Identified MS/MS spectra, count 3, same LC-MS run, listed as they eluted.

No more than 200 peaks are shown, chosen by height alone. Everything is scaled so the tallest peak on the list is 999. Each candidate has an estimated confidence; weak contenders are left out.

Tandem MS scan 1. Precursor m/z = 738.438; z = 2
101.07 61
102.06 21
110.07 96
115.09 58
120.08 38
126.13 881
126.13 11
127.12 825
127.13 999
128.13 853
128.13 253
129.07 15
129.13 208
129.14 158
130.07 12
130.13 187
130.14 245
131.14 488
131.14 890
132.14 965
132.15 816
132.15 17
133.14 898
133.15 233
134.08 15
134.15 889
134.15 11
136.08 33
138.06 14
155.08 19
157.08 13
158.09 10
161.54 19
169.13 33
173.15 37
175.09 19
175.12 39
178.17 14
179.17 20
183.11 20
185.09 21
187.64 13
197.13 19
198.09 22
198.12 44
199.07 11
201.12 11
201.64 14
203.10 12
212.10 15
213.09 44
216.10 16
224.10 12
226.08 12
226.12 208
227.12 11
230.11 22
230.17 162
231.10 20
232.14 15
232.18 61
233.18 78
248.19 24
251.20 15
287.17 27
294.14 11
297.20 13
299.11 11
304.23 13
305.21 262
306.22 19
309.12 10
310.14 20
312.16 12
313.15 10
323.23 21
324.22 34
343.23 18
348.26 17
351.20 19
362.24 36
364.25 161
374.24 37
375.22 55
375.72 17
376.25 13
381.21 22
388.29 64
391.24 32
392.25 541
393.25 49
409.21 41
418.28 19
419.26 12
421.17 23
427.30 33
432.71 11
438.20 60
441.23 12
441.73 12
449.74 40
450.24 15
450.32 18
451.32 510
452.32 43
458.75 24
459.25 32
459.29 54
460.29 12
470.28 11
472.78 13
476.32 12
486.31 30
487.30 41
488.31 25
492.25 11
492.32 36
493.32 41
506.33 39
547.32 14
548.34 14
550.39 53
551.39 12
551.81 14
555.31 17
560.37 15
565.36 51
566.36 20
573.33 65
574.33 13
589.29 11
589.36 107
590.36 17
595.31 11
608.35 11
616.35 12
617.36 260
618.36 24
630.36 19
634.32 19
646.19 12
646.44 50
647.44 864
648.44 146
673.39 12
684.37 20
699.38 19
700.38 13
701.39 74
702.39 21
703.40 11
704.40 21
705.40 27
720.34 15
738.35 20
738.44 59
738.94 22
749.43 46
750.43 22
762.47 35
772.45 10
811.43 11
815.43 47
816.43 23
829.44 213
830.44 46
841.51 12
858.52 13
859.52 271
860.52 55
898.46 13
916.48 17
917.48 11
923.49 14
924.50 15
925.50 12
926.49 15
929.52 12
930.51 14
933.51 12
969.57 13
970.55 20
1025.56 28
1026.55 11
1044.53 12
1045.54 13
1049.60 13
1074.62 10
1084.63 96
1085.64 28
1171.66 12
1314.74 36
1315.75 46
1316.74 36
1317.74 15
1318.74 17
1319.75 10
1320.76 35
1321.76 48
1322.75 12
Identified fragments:
* 101.07 = Q immonium
* 126.13 = reporter ion
* 126.13 = reporter ion
* 127.12 = reporter ion
* 127.13 = reporter ion
* 128.13 = reporter ion
* 128.13 = reporter ion
* 129.13 = reporter ion
* 129.14 = reporter ion
* 130.13 = reporter ion
* 130.14 = reporter ion
* 131.14 = reporter ion
* 131.14 = reporter ion
* 132.14 = reporter ion
* 132.15 = reporter ion
* 132.15 = reporter ion
* 133.14 = reporter ion
* 133.15 = reporter ion
* 134.15 = reporter ion
* 134.15 = reporter ion
* 169.13 = int(PV-28)
* 185.09 = int(PD-28)
* 197.13 = int(PV)
* 198.12 = int(PQ-28)
* 213.09 = int(PD)
* 226.12 = int(PQ)
* 227.12 = int(PQ) M+1
* 305.21 = whole tag
* 306.22 = whole tag M+1
* 310.14 = int(PDP)
* 312.16 = int(DPV)
* 364.25 = a1
* 392.25 = b1
* 393.25 = b1 M+1
* 409.21 = int(PDPV)
* 438.20 = int(PQPD)
* 451.32 = y1
* 452.32 = y1 M+1
* 550.39 = y2
* 551.39 = y2 M+1
* 589.36 = a3
* 590.36 = a3 M+1
* 617.36 = b3
* 618.36 = b3 M+1
* 634.32 = int(PQPDPV)
* 647.44 = y3
* 648.44 = y3 M+1
* 738.44 = prec^2
* 738.94 = prec^2 M+1
* 762.47 = y4
* 811.43 = b5-18
* 829.44 = b5
* 830.44 = b5 M+1
* 841.51 = y5-18
* 859.52 = y5
* 860.52 = y5 M+1
* 926.49 = b6
* 969.57 = y6-18
* 970.55 = y6-17
* 1025.56 = b7
* 1084.63 = y7
* 1085.64 = y7 M+1
Candidate sequences:
1. [TMTpro]-SPQPDPVK[TMTpro] (99%)
Mods: a TMTpro tag on the N-terminus and a TMTpro tag on K8 | Monoisotopic mass: 1474.8641 Da | Protein match: Proliferation marker protein Ki-67 (MKI67, P46013)

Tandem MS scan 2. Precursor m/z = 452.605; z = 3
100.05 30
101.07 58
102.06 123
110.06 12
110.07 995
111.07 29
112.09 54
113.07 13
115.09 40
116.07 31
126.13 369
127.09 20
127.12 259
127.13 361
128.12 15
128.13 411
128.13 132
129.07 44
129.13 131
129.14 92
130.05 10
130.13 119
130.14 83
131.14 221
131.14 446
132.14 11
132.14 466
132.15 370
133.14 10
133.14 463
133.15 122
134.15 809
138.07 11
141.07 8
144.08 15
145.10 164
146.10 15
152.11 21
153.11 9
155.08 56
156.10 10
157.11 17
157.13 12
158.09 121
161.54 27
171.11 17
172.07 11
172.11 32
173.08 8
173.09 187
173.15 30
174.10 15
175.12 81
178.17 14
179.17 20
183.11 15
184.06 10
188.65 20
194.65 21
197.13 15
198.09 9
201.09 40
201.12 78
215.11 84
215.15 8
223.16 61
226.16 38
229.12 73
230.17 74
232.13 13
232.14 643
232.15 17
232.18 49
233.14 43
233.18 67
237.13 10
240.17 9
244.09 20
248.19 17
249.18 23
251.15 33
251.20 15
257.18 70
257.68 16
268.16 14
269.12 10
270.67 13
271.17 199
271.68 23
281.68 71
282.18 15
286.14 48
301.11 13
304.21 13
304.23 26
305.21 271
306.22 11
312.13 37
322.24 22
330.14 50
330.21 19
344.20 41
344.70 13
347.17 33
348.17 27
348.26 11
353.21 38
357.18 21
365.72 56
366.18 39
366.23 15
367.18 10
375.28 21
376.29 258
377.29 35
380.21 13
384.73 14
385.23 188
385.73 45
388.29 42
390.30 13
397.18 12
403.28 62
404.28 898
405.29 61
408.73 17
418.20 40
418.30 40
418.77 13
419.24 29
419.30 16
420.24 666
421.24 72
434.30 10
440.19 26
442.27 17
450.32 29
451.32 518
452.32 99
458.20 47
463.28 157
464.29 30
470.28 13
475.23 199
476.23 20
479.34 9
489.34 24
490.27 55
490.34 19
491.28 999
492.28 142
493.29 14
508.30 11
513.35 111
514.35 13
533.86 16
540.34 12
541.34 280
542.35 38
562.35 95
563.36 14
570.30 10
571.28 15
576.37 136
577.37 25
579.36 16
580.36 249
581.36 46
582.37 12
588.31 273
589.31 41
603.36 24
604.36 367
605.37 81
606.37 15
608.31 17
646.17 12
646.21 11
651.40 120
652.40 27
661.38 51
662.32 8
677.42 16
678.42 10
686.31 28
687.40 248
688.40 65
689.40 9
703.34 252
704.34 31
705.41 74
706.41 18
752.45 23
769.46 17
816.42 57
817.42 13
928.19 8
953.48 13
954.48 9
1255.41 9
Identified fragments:
* 102.06 = E immonium
* 126.13 = reporter ion
* 127.12 = reporter ion
* 127.13 = reporter ion
* 128.12 = reporter ion
* 128.13 = reporter ion
* 128.13 = reporter ion
* 129.13 = reporter ion
* 129.14 = reporter ion
* 130.13 = reporter ion
* 130.14 = reporter ion
* 131.14 = reporter ion
* 131.14 = reporter ion
* 132.14 = reporter ion
* 132.14 = reporter ion
* 132.15 = reporter ion
* 133.14 = reporter ion
* 133.14 = reporter ion
* 133.15 = reporter ion
* 134.15 = reporter ion
* 226.16 = y1^2
* 281.68 = y2-18^2
* 282.18 = y2-18^2 M+1
* 305.21 = whole tag
* 306.22 = whole tag M+1
* 420.24 = b1
* 421.24 = b1 M+1
* 434.30 = y1-17
* 463.28 = a2
* 464.29 = a2 M+1
* 491.28 = b2
* 492.28 = b2 M+1
* 493.29 = b2 M+2
* 562.35 = y2-18
* 563.36 = y2-18 M+1
* 576.37 = a3
* 577.37 = a3 M+1
* 580.36 = y2
* 581.36 = y2 M+1
* 582.37 = y2 M+2
* 604.36 = b3
* 605.37 = b3 M+1
* 606.37 = b3 M+2
* 651.40 = y3
* 652.40 = y3 M+1
* 677.42 = a4
* 678.42 = a4 M+1
* 687.40 = b4-18
* 688.40 = b4-18 M+1
* 689.40 = b4-18 M+2
* 705.41 = b4
* 706.41 = b4 M+1
* 752.45 = y4
Candidate sequences:
1. [TMTpro]-DALTAEK[TMTpro] (99%)
Mods: a TMTpro tag on the N-terminus and a TMTpro tag on K7 | Monoisotopic mass: 1354.7953 Da | Protein match: Calcyclin-binding protein (CACYBP, Q9HB71)
Further peaks fit a co-eluting peptide: [TMTpro]-VHIDIGADGR [z=3] - y1 175.12, y2 232.14, y3 347.17, y4 418.20, y5 475.23, b2 541.34, y6 588.31, y7 703.34, b4 769.46, y8 816.42, y9 953.48

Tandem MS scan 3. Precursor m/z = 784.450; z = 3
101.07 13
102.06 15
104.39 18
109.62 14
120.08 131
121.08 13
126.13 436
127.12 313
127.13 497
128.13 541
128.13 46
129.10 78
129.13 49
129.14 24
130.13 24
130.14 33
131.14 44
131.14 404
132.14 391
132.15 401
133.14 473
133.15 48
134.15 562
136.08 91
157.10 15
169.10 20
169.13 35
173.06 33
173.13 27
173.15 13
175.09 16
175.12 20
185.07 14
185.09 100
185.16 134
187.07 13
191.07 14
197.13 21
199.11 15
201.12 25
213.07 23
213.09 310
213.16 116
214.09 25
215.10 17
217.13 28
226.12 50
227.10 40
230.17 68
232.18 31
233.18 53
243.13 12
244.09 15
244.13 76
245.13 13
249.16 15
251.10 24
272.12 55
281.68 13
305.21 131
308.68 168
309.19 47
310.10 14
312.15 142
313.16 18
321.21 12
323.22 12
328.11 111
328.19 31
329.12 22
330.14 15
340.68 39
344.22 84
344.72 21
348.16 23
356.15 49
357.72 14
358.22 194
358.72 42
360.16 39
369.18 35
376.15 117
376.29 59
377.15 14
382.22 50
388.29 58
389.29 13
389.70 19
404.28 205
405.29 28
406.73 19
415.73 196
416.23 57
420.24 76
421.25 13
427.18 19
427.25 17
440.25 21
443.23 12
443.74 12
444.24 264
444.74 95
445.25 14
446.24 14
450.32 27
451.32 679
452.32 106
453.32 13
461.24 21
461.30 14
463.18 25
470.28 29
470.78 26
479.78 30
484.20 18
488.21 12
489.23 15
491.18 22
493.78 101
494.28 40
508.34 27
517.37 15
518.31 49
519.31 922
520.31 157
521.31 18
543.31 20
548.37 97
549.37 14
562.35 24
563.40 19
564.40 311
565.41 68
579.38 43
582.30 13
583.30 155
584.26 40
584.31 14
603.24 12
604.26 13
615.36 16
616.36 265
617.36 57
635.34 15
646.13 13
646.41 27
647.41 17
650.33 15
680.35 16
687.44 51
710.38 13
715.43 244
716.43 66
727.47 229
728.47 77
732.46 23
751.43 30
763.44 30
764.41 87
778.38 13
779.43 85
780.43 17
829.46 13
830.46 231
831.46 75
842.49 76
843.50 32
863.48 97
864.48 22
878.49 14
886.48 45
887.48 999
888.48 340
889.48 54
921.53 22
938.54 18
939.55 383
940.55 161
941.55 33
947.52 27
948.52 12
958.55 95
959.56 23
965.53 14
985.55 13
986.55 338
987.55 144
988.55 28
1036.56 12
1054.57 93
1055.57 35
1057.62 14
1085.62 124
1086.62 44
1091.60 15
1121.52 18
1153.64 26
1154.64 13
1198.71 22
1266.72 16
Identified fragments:
* 126.13 = reporter ion
* 127.12 = reporter ion
* 127.13 = reporter ion
* 128.13 = reporter ion
* 128.13 = reporter ion
* 129.10 = int(GV-28)
* 129.13 = reporter ion
* 129.14 = reporter ion
* 130.13 = reporter ion
* 130.14 = reporter ion
* 131.14 = reporter ion
* 131.14 = reporter ion
* 132.14 = reporter ion
* 132.15 = reporter ion
* 133.14 = reporter ion
* 133.15 = reporter ion
* 134.15 = reporter ion
* 136.08 = Y immonium
* 157.10 = int(GV)
* 169.13 = int(PV-28)
* 173.06 = int(DG)
* 185.09 = int(DP-28)
* 185.16 = int(VL-28)
* 197.13 = int(PV)
* 213.09 = int(DP)
* 213.16 = int(VL)
* 214.09 = int(DP) M+1
* 215.10 = int(VD)
* 272.12 = int(VDG)
* 305.21 = whole tag
* 312.15 = int(DPV)
* 313.16 = int(DPV) M+1
* 328.11 = int(DPD)
* 328.19 = int(LVD)
* 329.12 = int(DPD) M+1
* 369.18 = int(PVDG)
* 376.15 = int(PDY)
* 376.29 = a1
* 377.15 = int(PDY) M+1
* 404.28 = b1
* 405.29 = b1 M+1
* 427.18 = int(DPVD)
* 427.25 = int(VLVD)
* 451.32 = y1
* 452.32 = y1 M+1
* 453.32 = y1 M+2
* 470.28 = y5^2
* 470.78 = y5^2 M+1
* 489.23 = int(PDYL)
* 491.18 = int(DPDY)
* 519.31 = b2
* 520.31 = b2 M+1
* 521.31 = b2 M+2
* 564.40 = y2
* 565.41 = y2 M+1
* 616.36 = b3
* 617.36 = b3 M+1
* 687.44 = a4
* 715.43 = b4
* 716.43 = b4 M+1
* 727.47 = y3
* 728.47 = y3 M+1
* 830.46 = b5
* 831.46 = b5 M+1
* 842.49 = y4
* 843.50 = y4 M+1
* 887.48 = b6
* 888.48 = b6 M+1
* 889.48 = b6 M+2
* 921.53 = y5-18
* 939.55 = y5
* 940.55 = y5 M+1
* 941.55 = y5 M+2
* 958.55 = a7
* 959.56 = a7 M+1
* 965.53 = y15-18^2
* 986.55 = b7
* 987.55 = b7 M+1
* 988.55 = b7 M+2
* 1036.56 = y6-18
* 1054.57 = y6
* 1055.57 = y6 M+1
* 1057.62 = a8
* 1085.62 = b8
* 1086.62 = b8 M+1
* 1153.64 = y7
* 1154.64 = y7 M+1
* 1198.71 = b9
* 1266.72 = y8
Candidate sequences:
1. [TMTpro]-VDPVDGVVLVDPDYLK[TMTpro] (99%)
Mods: a TMTpro tag on the N-terminus and a TMTpro tag on K16 | Monoisotopic mass: 2350.3281 Da | Protein match: Beta-arrestin-2 (ARRB2, P32121)

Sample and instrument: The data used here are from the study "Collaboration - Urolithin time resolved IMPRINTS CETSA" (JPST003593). Biological source: Homo sapiens. HEK293 cells treated, heat-challenged (IMPRINTS-CETSA), soluble proteins digested, TMT16-labelled, pooled and fractionated offline; fractions analysed by LC-MS/MS on a Q Exactive. Sample conditions: strain: HEK293; material: cells; fraction: 8. Digestion: trypsin. Acquisition details: instrument Q Exactive, fragmentation HCD.